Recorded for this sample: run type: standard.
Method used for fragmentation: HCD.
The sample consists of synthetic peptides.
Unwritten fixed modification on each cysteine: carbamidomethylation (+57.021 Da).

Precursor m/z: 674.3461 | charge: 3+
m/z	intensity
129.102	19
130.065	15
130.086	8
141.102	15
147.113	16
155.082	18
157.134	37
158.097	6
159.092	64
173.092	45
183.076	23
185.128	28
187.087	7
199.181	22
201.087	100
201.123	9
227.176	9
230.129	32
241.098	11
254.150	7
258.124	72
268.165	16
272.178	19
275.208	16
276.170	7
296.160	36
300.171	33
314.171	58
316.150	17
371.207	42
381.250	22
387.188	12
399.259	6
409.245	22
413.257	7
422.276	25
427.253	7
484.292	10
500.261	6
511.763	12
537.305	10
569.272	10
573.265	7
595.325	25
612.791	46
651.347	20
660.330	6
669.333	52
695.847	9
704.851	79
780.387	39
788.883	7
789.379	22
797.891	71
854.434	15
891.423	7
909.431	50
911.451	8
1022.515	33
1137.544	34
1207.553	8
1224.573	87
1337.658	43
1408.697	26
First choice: EALLWALSDLEENDFKK (confidence 99%)
Mods: none
Formula: C92H141N21O30
Error: +0.6 ppm
Observed mass: 2020.016 Da
Order taken from the database: E1-A2
Identified fragments: y1-H2O+ 129.102 | y1-NH3+ 130.086 | y1+ 147.113 | int(AL-CO) 157.134 | imm. W 159.092 | a2+ 173.092 | b2-H2O+ 183.076 | int(AL) 185.128 | int(LL-CO) 199.181 | b2+ 201.087 | int(LS) 201.123 | int(LL) 227.176 | int(WA-CO) 230.129 | int(WA) 258.124 | int(LW-CO) 272.178 | y2+ 275.208 | int(FK) 276.170 | b3-H2O+ 296.160 | int(LW) 300.171 | b3+ 314.171 | int(LSD) 316.150 | int(LWA) 371.207 | int(ALSD) 387.188 | a4+ 399.259 | b4-H2O+ 409.245 | int(LLW) 413.257 | y3+ 422.276 | b4+ 427.253 | int(ALLW) 484.292 | y8++ 511.763 | y4+ 537.305 | y9++ 569.272 | b5-H2O+ 595.325 | y10++ 612.791 | y5+ 651.347 | y11-H2O++ 660.330 | y11++ 669.333 | y12-H2O++ 695.847 | y12++ 704.851 | y6+ 780.387 | y13-H2O++ 788.883 | y13-NH3++ 789.379 | y13++ 797.891 | y14++ 854.434 | y7-H2O+ 891.423 | y7+ 909.431 | y8+ 1022.515 | y9+ 1137.544 | y10-NH3+ 1207.553 | y10+ 1224.573 | y11+ 1337.658 | y12+ 1408.697